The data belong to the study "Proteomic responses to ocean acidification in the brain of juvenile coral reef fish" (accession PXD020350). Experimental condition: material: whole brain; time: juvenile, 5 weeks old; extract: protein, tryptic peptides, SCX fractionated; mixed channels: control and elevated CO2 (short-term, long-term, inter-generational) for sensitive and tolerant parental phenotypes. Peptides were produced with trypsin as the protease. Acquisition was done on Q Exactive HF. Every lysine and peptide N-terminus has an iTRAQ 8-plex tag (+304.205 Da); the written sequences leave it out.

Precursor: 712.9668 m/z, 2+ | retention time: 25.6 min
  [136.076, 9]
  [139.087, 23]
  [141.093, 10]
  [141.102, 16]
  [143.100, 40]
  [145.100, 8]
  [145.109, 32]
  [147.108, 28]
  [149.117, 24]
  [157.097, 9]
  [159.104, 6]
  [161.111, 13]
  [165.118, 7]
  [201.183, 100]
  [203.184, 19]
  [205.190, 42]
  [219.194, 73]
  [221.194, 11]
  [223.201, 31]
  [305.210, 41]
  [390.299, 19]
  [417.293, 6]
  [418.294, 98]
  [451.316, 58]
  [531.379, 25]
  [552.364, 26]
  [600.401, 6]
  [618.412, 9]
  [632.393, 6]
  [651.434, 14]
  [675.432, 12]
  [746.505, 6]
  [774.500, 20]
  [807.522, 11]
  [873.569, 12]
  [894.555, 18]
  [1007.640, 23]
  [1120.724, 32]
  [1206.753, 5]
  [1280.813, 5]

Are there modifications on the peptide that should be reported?
Modifications to report: none.

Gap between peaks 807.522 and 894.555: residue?
Subtraction gives 87.033, which matches the residue mass of serine (S) (87.032).

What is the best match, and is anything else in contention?
ILSGVVTK
Confidence: almost certain

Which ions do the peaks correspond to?
y1 (451.316), y2 (552.364), y3 (651.434), y5 (807.522), y6 (894.555), y7 (1007.640), b1 (418.294), b2 (531.379), b3 (618.412), b4 (675.432), b5 (774.500), b6 (873.569), b3-H2O (600.401), a1 (390.299), a5 (746.505), whole tag (305.210)

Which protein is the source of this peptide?
Small ribosomal subunit protein uS17 (A0A3Q1GV26), residues 75 to 82.

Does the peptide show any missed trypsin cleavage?
None present.

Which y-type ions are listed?
y1, y2, y3, y5, y6 and y7.

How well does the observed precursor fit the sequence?
The computed m/z is 712.9685; the error is therefore -2.3 ppm.